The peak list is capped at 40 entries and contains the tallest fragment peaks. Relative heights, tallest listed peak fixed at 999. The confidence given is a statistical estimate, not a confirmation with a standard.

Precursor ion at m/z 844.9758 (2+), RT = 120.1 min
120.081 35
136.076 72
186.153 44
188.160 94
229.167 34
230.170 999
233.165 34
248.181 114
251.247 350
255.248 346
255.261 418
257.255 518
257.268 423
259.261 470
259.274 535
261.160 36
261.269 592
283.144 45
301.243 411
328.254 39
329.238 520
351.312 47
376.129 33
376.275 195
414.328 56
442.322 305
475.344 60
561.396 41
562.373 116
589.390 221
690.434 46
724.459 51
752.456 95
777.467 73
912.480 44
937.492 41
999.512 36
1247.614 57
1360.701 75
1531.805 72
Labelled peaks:
| m/z | ion |
|---|---|
| 376.275 | y1 |
| 475.344 | y2 |
| 562.373 | y3 |
| 690.434 | y4 |
| 777.467 | y5 |
| 937.492 | y6 |
| 1247.614 | y8 |
| 1360.701 | y9 |
| 329.238 | b1 |
| 442.322 | b2 |
| 589.390 | b3 |
| 752.456 | b4 |
| 912.480 | b5 |
| 999.512 | b6 |
| 301.243 | a1 |
| 414.328 | a2 |
| 561.396 | a3 |
| 724.459 | a4 |
| 376.129 | int. C[Carbamidomethyl]SQ |
| 120.081 | immonium F |
| 136.076 | immonium Y |
| 230.170 | intact tag |
Best candidate: [TMT6plex]-VIFYC[Carbamidomethyl]SQSVK[TMT6plex]
Estimated probability: 99%
Calculated mass: 1687.9373 Da | Precursor mass error: -0.2 ppm | Share of listed intensity explained: 46% | Measured neutral mass: 1687.937 Da | Order taken from the database: none

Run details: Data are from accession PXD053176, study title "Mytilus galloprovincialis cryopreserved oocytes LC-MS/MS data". The biological material was derived from Mytilus galloprovincialis. Sample conditions: material: oocytes; multiplexed conditions: seawater control, DMSO 1.5 M, ethylene glycol 1.5 M, each cryoprotectant with flash freezing or monitored slow freezing; fraction: 8. Proteins were cut into peptides with trypsin. The instrument was LTQ Orbitrap Elite.